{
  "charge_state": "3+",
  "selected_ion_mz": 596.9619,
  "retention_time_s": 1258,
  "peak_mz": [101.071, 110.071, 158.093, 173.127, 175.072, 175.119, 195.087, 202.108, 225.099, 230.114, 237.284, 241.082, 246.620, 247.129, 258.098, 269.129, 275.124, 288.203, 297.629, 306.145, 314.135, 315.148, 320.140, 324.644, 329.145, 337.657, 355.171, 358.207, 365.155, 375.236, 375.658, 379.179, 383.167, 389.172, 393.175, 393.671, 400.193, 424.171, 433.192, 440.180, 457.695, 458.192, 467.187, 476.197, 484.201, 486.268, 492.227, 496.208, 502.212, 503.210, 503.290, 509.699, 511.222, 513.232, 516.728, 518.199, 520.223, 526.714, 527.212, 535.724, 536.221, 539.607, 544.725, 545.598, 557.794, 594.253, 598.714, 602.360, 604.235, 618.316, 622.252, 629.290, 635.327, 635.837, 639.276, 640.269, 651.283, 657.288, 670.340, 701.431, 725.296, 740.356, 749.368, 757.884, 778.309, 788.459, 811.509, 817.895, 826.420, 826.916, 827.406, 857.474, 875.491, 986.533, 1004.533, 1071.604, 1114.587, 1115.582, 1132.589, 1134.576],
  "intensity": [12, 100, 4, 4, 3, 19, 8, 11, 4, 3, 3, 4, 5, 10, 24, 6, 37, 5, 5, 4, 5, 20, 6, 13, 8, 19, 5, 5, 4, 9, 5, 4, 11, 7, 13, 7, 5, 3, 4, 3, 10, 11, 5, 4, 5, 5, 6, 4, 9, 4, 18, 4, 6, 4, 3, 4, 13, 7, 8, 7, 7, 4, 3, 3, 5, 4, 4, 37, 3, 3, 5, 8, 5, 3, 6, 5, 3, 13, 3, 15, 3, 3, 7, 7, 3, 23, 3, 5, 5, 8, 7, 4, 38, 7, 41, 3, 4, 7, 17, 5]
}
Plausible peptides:
1) HHGTSHQESSVVQSLR (99%)
Mods: none; Chemical formula: C73H117N27O26; Calculated mass: 1787.8663 Da; Share of listed intensity explained: 68%; Backbone bonds with an ion: 14 of 15; Residues whose order the peaks leave open: G3-T4
Identified fragments:
101.071 → Imm-Q
110.071 → Imm-H
158.093 → y1-NH3
175.072 → int(SS)
175.119 → y1
195.087 → int(HG)
225.099 → int(SH)
247.129 → a2
275.124 → b2
288.203 → y2
314.135 → b3-H2O
320.140 → b6-H2O++
329.145 → b6++
358.207 → y3-NH3
375.236 → y3
383.167 → int(HGTS)
393.175 → b7++
433.192 → b4
457.695 → b8++
458.192 → b8++ M+1
486.268 → y4-NH3
492.227 → a5
502.212 → b5-H2O
503.290 → y4
520.223 → b5
535.724 → b10-H2O++
536.221 → b10-NH3++
544.725 → b10++
557.794 → y10-H2O++
594.253 → b11++
602.360 → y5
629.290 → a6
635.327 → y11++
639.276 → b6-H2O
657.288 → b6
670.340 → y12-NH3++
701.431 → y6
749.368 → y14-NH3++
757.884 → y14++
788.459 → y7
817.895 → y15-NH3++
826.420 → y15++
826.916 → y15++ M+1
857.474 → y8-H2O
875.491 → y8
986.533 → y9-H2O
1004.533 → y9
1114.587 → y10-H2O
1132.589 → y10

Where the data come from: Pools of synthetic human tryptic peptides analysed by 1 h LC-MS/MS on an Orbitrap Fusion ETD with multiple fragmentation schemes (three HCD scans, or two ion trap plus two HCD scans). Sample details: run type: standard. Fragmentation was done with HCD. Sample: chemically synthesised peptides.